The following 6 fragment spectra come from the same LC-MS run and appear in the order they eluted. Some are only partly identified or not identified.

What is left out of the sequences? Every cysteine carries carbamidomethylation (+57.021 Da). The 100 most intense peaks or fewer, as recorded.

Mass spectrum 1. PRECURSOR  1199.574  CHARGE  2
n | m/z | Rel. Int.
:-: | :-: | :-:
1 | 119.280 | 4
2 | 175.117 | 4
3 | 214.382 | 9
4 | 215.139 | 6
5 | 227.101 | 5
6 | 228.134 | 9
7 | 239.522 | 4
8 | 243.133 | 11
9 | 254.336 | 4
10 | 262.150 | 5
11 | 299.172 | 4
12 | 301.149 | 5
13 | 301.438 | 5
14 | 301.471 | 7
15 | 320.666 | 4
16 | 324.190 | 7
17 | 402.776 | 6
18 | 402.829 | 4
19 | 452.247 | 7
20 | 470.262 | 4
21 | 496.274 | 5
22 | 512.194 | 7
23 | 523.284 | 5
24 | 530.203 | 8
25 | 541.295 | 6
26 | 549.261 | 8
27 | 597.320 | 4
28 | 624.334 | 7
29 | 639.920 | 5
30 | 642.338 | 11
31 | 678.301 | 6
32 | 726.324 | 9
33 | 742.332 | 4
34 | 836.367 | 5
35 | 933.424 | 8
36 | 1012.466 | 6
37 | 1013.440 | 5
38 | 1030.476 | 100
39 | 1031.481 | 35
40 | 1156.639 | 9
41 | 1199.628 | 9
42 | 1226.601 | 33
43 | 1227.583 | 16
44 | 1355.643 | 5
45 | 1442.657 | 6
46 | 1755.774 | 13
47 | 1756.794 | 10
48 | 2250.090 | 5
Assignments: 175.117: y1 +R, 262.150: y2 +S, 549.261: y5 +SAE, 678.301: y6 +E, 836.367: y8 +GT, 933.424: y9 +P, 1030.476: y10 +P, 1226.601: y12 +PV, 1355.643: y13 +E, 1442.657: y14 +S, 1755.774: y17 +PES, 243.133: b2 +EI, 470.262: b4 +VQ, 541.295: b5 +A, 642.338: b6 +T, 1012.466: y10-H2O, 1013.440: y10-NH3, 2250.090: y22-H2O, 324.190: b3-H2O, 452.247: b4-H2O, 523.284: b5-H2O, 624.334: b6-H2O, 215.139: a2, 227.101: internal PE, 228.134: internal VQ, 299.172: internal VQA, 301.149: internal QAT, 1031.481: y10+i
First choice: EIVQATPESSEPVPPGTESAESR picked at isotope +1
How sure: 99%
Modified residues: none

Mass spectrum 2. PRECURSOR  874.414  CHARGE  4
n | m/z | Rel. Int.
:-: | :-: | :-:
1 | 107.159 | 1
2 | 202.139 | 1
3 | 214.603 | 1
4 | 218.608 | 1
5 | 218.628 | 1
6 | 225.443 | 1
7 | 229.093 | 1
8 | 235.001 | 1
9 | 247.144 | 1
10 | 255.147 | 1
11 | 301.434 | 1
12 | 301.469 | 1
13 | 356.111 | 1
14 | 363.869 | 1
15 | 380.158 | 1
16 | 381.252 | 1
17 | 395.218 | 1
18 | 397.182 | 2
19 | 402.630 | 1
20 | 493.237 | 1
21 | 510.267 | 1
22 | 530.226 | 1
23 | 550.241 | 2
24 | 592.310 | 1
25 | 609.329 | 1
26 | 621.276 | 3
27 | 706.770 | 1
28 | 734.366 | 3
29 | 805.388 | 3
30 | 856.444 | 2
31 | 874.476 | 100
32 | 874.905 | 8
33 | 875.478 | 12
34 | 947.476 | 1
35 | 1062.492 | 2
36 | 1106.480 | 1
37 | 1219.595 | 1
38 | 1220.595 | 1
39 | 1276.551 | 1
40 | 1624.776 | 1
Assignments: 550.241: y4, 621.276: y5 +A, 734.366: y6 +L, 805.388: y7 +A, 229.093: b2 +NN, 397.182: b4 +PA, 510.267: b5 +I, 609.329: b6 +V, 1624.776: y30-H2O(2+), 380.158: b4-NH3, 493.237: b5-NH3, 592.310: b6-NH3, 381.252: internal PAIV
First choice: NNPAIVIIGNN(+0.98)GQIQYDHQNDGANQALASCQR
How sure: 50%
Also possible: NNPAIVIIGNNGQIQYDHQN(+0.98)DGANQALASCQR - 10%; NNPAIVIIGN(+0.98)NGQIQYDHQNDGANQALASCQR - 10%; NNPAIVIIGNNGQIQYDHQNDGAN(+0.98)QALASCQR - 5%

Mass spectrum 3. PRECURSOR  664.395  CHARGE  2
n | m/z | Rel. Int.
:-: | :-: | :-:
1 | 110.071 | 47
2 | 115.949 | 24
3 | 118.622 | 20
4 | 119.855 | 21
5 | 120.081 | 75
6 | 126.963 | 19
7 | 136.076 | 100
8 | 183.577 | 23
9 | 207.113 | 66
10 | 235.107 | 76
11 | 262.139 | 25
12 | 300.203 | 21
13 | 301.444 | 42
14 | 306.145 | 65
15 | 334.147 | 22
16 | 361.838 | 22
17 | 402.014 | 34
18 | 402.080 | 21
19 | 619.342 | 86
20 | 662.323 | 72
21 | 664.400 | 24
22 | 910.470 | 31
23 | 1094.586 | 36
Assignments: no ion series assigned
First choice: no peptide assigned

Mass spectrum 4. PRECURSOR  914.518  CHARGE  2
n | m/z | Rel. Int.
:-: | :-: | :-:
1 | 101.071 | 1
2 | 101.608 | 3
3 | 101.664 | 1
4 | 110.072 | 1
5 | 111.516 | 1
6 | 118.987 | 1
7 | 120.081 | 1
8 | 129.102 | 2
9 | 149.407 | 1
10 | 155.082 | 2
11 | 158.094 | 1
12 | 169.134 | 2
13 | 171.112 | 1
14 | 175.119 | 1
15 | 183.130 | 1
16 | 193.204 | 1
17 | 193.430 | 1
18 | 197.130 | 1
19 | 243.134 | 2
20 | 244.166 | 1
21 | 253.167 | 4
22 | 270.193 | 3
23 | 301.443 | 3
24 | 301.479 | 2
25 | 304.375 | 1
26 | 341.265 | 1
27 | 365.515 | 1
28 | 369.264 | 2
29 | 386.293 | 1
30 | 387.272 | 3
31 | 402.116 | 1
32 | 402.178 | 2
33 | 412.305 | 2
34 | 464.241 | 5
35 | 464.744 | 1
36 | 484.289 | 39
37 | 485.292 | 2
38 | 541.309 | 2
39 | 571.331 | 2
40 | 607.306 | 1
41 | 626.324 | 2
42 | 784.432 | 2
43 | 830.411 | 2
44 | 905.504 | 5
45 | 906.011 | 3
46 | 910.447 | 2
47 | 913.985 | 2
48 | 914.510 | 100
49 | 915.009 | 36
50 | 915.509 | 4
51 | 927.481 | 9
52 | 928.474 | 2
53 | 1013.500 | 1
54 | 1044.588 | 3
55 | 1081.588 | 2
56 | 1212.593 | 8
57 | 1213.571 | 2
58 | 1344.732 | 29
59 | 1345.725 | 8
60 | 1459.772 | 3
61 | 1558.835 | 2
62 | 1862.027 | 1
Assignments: 175.119: y1 +R, 1044.588: y10, 1344.732: y13 +SVN, 1459.772: y14 +N(+0.98), 1558.835: y15 +V, 270.193: b2 +IR, 369.264: b3 +V, 484.289: b4 +N(+0.98), 784.432: b7 +SVN, 1081.588: b10 +PTV, 541.309: b10(2+), 158.094: y1-NH3, 253.167: b2-NH3, 341.265: a3, 905.504: precursor-H2O(2+), 914.510: precursor(2+), 485.292: b4+i, 906.011: precursor-H2O(2+)+i, 915.009: precursor(2+)+i, 915.509: precursor(2+)+2i, 1345.725: y13+i
First choice: IRVN(+0.98)SVNPTVVLTAMGR
How sure: 50%

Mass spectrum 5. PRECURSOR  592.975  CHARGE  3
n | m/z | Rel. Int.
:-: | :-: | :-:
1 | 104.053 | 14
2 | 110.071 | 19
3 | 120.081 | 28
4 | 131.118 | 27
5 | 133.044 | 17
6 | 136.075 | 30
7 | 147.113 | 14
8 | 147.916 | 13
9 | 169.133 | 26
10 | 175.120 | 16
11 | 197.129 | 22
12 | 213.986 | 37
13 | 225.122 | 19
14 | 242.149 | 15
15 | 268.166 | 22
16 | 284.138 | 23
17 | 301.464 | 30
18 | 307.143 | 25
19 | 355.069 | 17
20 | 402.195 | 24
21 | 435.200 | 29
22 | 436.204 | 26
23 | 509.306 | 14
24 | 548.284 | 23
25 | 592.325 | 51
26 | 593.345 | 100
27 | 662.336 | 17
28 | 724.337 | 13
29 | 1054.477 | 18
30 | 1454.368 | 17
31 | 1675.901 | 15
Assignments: 147.113: y1 +K, 307.143: y2 +C, 435.200: y4 +GA, 548.284: y5 +I, 242.149: b2 +LQ, 509.306: b5 +PVA, 225.122: b2-NH3, 268.166: internal PVA, 104.053: M immonium, 133.044: C(cam) immonium
First choice: LQPVALSCMLNIGACK picked at isotope +2
How sure: 90%
Modified residues: only the fixed ones

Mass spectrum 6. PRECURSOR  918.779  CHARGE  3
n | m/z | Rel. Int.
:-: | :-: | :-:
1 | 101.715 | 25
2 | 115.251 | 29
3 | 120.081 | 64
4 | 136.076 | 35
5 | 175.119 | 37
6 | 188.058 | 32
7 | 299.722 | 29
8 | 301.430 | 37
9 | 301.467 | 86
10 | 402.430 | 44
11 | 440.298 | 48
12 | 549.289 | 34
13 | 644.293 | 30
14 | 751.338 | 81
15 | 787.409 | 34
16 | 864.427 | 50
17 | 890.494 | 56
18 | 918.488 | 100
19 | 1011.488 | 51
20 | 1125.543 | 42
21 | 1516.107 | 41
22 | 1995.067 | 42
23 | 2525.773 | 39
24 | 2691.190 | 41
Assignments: 175.119: y1 +R, 549.289: y4 +CTI, 751.338: y6 +SD, 864.427: y7 +L, 1011.488: y8 +F, 1125.543: y9 +N, 440.298: b4, 120.081: F immonium
First choice: LRGLPWSCSVEDVQNFLSDCTIR picked at isotope +2
How sure: 90%
Modified residues: only the fixed ones

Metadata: This one is from Sus scrofa domesticus. Proteolytic enzyme: trypsin. Mass spectrometer Q Exactive HF, fragmentation HCD.